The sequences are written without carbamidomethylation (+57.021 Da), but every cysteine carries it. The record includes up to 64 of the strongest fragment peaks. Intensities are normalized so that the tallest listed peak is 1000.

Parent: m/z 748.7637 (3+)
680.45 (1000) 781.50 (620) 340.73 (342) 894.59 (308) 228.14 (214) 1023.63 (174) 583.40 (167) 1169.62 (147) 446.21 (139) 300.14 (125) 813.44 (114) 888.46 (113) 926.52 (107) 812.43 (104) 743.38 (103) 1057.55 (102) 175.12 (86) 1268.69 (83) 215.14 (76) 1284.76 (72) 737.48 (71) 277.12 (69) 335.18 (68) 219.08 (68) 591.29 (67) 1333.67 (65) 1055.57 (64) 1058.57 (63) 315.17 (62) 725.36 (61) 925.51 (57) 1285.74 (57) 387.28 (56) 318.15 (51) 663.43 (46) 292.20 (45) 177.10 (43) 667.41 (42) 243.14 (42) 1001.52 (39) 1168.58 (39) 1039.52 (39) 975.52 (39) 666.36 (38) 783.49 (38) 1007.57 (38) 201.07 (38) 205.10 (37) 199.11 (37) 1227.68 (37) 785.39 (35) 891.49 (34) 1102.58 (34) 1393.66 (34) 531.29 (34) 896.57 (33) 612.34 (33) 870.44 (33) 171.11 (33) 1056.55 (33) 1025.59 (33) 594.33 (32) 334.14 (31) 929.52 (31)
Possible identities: no reliable match

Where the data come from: Material from Homo sapiens was analysed. Sample conditions: strain: HK-2; material: cells. Digestion of the proteins employed trypsin. These are HCD spectra acquired on Q Exactive.